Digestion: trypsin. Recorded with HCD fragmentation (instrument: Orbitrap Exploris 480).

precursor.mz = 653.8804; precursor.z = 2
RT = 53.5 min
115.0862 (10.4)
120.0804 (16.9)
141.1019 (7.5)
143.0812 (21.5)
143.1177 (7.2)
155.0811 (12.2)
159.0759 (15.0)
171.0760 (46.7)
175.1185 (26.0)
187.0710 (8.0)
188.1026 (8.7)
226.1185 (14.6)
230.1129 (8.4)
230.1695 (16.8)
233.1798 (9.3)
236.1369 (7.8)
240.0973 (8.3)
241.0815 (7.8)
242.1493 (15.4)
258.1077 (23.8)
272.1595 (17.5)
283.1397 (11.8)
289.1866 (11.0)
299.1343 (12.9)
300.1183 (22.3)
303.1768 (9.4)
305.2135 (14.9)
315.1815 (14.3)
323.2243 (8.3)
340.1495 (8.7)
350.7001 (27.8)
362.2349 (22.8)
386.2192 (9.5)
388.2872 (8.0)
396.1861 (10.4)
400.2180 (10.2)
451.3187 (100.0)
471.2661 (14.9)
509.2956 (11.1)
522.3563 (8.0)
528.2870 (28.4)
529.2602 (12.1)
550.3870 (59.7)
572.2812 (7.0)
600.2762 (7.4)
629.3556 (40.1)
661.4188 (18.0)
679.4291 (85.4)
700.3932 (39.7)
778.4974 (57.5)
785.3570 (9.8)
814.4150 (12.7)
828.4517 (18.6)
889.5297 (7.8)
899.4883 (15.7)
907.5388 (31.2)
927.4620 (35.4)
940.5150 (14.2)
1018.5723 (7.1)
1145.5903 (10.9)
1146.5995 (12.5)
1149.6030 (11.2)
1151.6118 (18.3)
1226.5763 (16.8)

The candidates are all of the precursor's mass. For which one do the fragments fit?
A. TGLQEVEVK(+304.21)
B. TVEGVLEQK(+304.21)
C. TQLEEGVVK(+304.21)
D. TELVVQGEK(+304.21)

Final answer: A, TGLQEVEVK(+304.21). b and y ions matched: 9 for A, 1 for B, 3 for C and 1 for D.

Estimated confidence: secure, 99%
Peaks accounted for:
159.0759 → b2
272.1595 → b3
305.2135 → cleaved tag
400.2180 → b4
451.3187 → y1
509.2956 → y6-H2O^2+
529.2602 → b5
550.3870 → y2
661.4188 → y3-H2O
679.4291 → y3
778.4974 → y4
889.5297 → y5-H2O
907.5388 → y5
1018.5723 → y6-NH3